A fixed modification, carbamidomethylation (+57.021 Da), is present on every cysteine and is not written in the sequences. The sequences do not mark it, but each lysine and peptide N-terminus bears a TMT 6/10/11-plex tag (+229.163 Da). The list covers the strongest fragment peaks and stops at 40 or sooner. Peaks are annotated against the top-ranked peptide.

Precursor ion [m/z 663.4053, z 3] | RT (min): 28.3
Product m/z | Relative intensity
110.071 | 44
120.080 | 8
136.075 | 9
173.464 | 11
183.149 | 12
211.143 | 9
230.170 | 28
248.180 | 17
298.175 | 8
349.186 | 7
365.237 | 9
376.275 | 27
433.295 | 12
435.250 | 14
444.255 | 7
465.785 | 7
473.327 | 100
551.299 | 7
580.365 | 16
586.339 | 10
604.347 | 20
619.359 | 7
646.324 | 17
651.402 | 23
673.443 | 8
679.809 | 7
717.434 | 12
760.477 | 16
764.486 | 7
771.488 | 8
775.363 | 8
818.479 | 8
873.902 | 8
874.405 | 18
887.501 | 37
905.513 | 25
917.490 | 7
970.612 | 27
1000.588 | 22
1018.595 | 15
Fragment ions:
183.149,internal IP-CO
211.143,internal IP
230.170,intact tag
298.175,internal SIP
376.275,y1
473.327,y2
586.339,b4-H2O
604.347,b4
673.443,y4
717.434,b5
760.477,y5
818.479,b6
887.501,b7-H2O
905.513,b7
970.612,y7
1000.588,b8-H2O
1018.595,b8
Best match: TTATLTSIPLSSLPK
Match probability: 99%
Modified residues: only the fixed ones
Molecular formula: C84[13C]8H160N18[15N]2O27
Monoisotopic mass: 1987.1971 Da
Precursor mass error: -1.5 ppm
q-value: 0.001
Protein match: Phosphoribosylaminoimidazole-succinocarboxamide synthase (CTHT_0064510, G0SEP7)
Species: Chaetomium thermophilum
Observed mass: 1987.194 Da
Residues whose order the peaks leave open: T1-T4, P9-L10, S12-L13

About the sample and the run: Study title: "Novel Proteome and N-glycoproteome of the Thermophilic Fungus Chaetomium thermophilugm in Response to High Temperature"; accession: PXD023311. Organism: Thermochaetoides thermophila. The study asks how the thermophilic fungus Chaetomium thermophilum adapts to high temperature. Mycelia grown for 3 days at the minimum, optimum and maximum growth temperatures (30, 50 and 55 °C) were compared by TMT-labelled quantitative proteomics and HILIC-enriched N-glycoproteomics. The sample: strain: CGMCC 3.17990; material: mycelium; medium: CCM medium; time: 3 days growth; temperature: 30, 50 and 55 °C mixed in one TMT set; fraction: 9. The proteins underwent trypsin digestion. MS instrument: Q Exactive Plus | fragmentation: HCD.